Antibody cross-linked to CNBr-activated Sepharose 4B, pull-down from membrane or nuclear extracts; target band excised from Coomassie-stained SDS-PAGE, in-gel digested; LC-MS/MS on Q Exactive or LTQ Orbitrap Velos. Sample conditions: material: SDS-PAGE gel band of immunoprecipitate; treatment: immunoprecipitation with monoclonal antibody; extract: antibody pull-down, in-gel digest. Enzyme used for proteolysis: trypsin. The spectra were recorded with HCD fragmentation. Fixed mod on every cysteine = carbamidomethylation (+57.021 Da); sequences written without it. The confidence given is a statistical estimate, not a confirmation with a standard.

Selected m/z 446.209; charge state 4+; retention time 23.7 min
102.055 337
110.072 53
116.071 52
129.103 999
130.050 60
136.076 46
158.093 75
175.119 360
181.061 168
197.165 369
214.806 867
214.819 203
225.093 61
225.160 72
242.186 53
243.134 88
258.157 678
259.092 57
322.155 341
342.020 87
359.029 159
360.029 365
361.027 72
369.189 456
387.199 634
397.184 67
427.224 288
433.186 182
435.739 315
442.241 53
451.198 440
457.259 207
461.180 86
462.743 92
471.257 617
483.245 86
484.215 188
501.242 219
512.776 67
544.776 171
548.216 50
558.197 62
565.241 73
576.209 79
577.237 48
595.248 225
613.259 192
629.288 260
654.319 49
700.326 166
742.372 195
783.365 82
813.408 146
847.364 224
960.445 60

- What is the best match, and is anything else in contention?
  KIEEVRDAM[Oxidation]ENEM[Oxidation]R
Estimated probability: 99%
Alternatives: none found

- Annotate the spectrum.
  102.055: imm(E)
158.093: y1-NH3
175.119: y1
225.160: b2-NH3
242.186: b2
258.157: y2-CH4SO
322.155: y2
387.199: y3-CH4SO
427.224: b7-NH3(2+)
433.186: y3-H2O
435.739: b7(2+)
442.241: int VRDA
451.198: y3
462.743: b8-NH3(2+)
471.257: b8(2+)
483.245: b4-NH3
501.242: y4-CH4SO
544.776: b9(2+)
548.216: y4-NH3
565.241: y4

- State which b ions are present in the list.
  b2, b7, b8 and b9.

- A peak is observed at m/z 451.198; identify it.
  That peak, m/z 451.198, is y3: the last 3 residues (EMR), charge 1+.

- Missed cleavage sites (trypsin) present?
  2: after K1 and R6.